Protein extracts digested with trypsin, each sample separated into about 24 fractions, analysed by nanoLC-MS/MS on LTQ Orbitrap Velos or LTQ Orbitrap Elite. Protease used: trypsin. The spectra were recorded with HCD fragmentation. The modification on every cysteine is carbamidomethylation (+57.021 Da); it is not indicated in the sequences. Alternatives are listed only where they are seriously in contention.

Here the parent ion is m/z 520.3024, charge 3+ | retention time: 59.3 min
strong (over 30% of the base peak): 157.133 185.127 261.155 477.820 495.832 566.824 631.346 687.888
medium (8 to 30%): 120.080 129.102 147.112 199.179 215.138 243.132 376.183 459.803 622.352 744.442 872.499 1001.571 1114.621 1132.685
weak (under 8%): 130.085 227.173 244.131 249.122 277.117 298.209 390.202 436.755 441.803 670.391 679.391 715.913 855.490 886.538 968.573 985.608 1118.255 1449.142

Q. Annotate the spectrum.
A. 120.080 imm F; 129.102 y_1-H2O+; 130.085 y_1-NH3+; 147.112 y_1+; 157.133 a_2+; 185.127 b_2+; 199.179 int(LL-CO); 215.138 int(LE-CO); 227.173 int(LL); 243.132 int(LE); 244.131 y_2-NH3+; 249.122 int(EF-CO); 261.155 y_2+; 277.117 int(EF); 298.209 b_3+; 376.183 y_3+; 390.202 int(LEF); 436.755 y_7++; 566.824 y_9++; 622.352 y_10-H2O++; 631.346 y_10++; 679.391 y_11-NH3++; 687.888 y_11++; 744.442 y_6+; 872.499 y_7+; 1114.621 y_9-H2O+

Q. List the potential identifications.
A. ALLEFLQRVIDNK - 0.99